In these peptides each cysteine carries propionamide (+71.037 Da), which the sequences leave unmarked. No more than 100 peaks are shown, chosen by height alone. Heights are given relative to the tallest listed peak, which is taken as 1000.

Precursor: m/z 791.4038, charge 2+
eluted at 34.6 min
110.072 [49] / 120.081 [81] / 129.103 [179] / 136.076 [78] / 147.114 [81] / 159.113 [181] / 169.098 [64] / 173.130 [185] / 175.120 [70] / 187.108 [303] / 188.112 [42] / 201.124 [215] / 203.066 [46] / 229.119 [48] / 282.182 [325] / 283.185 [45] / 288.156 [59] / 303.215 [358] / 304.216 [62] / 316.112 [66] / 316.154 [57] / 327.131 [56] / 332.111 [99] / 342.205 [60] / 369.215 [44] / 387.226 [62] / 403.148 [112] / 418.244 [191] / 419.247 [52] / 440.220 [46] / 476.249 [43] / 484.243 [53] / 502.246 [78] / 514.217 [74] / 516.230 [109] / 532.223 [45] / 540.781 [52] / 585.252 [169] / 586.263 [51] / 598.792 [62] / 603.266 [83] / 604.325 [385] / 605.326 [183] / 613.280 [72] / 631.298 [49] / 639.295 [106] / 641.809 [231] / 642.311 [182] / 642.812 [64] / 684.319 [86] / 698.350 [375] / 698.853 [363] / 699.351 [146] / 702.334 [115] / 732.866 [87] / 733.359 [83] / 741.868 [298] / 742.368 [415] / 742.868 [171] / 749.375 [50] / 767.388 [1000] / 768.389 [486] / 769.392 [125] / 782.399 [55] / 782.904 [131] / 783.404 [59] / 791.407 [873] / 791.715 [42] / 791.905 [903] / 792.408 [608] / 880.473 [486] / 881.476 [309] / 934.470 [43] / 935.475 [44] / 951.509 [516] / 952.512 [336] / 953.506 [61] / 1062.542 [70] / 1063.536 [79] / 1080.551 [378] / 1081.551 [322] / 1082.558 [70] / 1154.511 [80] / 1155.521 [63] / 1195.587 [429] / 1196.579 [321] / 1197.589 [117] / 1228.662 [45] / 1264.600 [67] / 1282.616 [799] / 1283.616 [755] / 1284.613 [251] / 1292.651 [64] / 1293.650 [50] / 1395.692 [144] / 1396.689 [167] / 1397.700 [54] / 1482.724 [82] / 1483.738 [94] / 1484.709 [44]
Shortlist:
* VSLSDEAIYWDRK [99%]
Monoisotopic mass: 1580.7835 Da
Bonds covered: 12 of 12
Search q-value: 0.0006
Order taken from the database: none
Identified fragments: {"129.103": "y1-H2O", "136.076": "imm Y", "147.114": "y1", "159.113": "a2", "169.098": "b2-H2O", "173.130": "internal-SL-CO", "187.108": "b2", "188.112": "b2 13C", "201.124": "internal-SL", "203.066": "internal-SD", "282.182": "b3-H2O", "283.185": "b3-H2O 13C", "288.156": "internal-SLS", "303.215": "y2", "304.216": "y2 13C", "316.154": "internal-LSD", "332.111": "internal-SDE", "369.215": "b4-H2O", "387.226": "b4", "403.148": "internal-SDEA", "418.244": "y3", "419.247": "y3 13C", "484.243": "b5-H2O", "502.246": "b5", "540.781": "y8++", "604.325": "y4", "605.326": "y4 13C", "613.280": "b6-H2O", "631.298": "b6", "641.809": "y10++", "642.311": "y10++ 13C", "642.812": "y10++ 13C2", "684.319": "b7-H2O", "698.350": "y11++", "698.853": "y11++ 13C", "699.351": "y11++ 13C2", "702.334": "b7", "732.866": "y12-H2O++", "741.868": "y12++", "742.368": "y12++ 13C", "742.868": "y12++ 13C2", "749.375": "y5-H2O", "767.388": "y5", "768.389": "y5 13C", "769.392": "y5 13C2", "782.399": "precursor-H2O++", "791.407": "precursor++", "791.905": "precursor++ 13C", "792.408": "precursor++ 13C2", "880.473": "y6", "881.476": "y6 13C", "934.470": "y7-NH3", "935.475": "y7-NH3 13C", "951.509": "y7", "952.512": "y7 13C", "1062.542": "y8-H2O", "1063.536": "y8-NH3", "1080.551": "y8", "1081.551": "y8 13C", "1082.558": "y8 13C2", "1195.587": "y9", "1264.600": "y10-H2O", "1282.616": "y10", "1283.616": "y10 13C", "1284.613": "y10 13C2", "1395.692": "y11", "1396.689": "y11 13C", "1397.700": "y11 13C2", "1482.724": "y12", "1483.738": "y12 13C"}

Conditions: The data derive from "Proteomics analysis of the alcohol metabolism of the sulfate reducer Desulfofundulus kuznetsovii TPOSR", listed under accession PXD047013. The sample derives from Desulfofundulus sp. TPOSR. Sample conditions: strain: TPOSR (DSM 110707); genome: GCF_011393055.1; material: cells; treatment: lactate (20 mM) as electron donor; time: mid-exponential phase. The digest was prepared with trypsin. Recorded with HCD fragmentation (instrument: Orbitrap Exploris 480).